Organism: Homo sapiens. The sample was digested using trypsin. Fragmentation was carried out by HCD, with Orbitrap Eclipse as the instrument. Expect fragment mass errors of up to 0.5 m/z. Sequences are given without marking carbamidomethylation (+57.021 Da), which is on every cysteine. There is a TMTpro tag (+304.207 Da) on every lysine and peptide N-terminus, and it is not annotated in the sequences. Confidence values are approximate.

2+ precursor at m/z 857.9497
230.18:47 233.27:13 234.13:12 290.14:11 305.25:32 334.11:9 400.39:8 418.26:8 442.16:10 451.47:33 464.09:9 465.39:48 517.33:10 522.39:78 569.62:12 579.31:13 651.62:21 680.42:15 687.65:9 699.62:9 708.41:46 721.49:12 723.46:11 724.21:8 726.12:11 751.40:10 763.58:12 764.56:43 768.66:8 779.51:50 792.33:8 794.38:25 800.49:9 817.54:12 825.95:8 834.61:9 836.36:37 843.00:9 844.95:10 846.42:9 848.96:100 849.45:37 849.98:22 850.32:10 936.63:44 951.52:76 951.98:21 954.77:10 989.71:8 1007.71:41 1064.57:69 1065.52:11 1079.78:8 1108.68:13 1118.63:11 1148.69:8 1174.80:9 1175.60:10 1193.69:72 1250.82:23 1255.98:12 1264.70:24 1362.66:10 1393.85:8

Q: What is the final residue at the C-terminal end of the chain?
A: K, that is, lysine.

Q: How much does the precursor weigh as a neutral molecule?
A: Multiplying (m/z − 1.00728) by 2 gives a neutral mass of 1713.885 Da.

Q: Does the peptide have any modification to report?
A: None to report.

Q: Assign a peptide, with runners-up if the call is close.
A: {"CNEAGDIEAK": "confident, 99%"}

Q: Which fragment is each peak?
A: y1 451.47, y2 522.39, y3 651.62, y4 764.56, y6 936.63, y7 1007.71, y9 1250.82, b1 465.39, b2 579.31, b3 708.41, b4 779.51, b5 836.36, b6 951.52, b7 1064.57, b8 1193.69, b9 1264.70, y7-H2O 989.71, b8-H2O 1175.60, a3 680.42, a4 751.40, parent-H2O^2 848.96, b7 13C 1065.52

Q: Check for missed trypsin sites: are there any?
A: None present.